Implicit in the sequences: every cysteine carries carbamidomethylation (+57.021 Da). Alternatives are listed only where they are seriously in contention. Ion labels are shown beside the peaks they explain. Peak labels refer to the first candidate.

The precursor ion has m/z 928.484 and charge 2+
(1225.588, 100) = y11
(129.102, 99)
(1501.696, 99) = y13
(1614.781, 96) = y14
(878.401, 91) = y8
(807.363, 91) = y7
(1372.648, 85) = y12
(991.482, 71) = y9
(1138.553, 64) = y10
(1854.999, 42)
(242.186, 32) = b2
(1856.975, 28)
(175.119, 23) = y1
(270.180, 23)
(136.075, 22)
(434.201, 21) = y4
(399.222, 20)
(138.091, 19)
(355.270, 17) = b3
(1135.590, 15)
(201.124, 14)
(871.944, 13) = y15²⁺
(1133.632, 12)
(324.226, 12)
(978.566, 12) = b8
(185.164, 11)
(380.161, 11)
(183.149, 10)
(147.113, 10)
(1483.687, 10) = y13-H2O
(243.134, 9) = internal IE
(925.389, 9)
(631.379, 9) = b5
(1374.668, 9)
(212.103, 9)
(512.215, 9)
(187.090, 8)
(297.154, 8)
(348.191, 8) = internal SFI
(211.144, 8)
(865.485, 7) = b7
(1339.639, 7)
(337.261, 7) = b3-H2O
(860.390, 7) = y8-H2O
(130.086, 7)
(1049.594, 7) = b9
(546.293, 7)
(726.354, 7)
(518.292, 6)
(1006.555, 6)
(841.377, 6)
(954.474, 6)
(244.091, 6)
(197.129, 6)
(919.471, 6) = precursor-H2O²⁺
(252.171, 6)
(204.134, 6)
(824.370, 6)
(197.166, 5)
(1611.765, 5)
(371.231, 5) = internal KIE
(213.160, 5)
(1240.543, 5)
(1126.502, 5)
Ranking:
1. IKIEFSFIAPFEGSDR - 0.99
Backbone bonds with an ion: 11 of 15
Residues the ladder does not order: P10-E12, G13-D15

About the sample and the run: Sample: Flavobacterium johnsoniae. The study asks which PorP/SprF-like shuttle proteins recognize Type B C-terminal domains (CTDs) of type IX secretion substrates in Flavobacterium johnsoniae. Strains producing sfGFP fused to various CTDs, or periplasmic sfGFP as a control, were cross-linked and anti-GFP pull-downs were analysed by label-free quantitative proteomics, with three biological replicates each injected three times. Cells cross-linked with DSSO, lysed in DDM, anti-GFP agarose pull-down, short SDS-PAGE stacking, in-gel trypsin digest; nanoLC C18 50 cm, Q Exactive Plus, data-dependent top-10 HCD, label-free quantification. Conditions of this sample: strain: CJ1827 (streptomycin-resistant derivative of ATCC 17061); material: cell lysate; medium: Casitone Yeast Extract (CYE); extract: anti-GFP co-immunoprecipitation after DSSO cross-linking. The digesting enzyme was trypsin. Instrument of acquisition: Q Exactive Plus. Fragments with a clear isotope pattern were recalculated as singly charged ions.